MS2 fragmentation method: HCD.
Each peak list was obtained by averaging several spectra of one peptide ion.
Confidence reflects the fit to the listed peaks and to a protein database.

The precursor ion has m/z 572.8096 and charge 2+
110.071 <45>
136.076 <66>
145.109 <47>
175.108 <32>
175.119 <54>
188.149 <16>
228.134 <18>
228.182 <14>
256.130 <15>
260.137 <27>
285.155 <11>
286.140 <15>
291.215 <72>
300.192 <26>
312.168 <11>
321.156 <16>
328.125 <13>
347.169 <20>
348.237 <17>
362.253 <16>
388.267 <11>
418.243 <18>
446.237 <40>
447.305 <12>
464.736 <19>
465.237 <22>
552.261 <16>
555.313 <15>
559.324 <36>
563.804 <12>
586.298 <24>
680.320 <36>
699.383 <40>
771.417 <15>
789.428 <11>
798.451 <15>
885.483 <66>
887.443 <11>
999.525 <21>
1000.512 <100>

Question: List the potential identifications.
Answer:
1. (+144.10)-DSVLFTYR (0.99)

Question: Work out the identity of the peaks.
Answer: 136.076 imm. Y; 145.109 tag ion; 175.119 y1; 260.137 b1; 300.192 internal-SVL; 321.156 y2-NH3; 347.169 b2; 418.243 a3; 446.237 b3; 559.324 b4; 563.804 precursor-H2O^2; 586.298 y4; 699.383 y5; 789.428 b6-H2O; 798.451 y6; 885.483 y7

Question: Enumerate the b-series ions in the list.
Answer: b1, b2, b3 and b4.

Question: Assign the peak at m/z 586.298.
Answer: The signal at m/z 586.298 is annotated y4: the last 4 residues (FTYR), charge 1+.

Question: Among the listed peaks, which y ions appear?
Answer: y1, y4, y5, y6 and y7.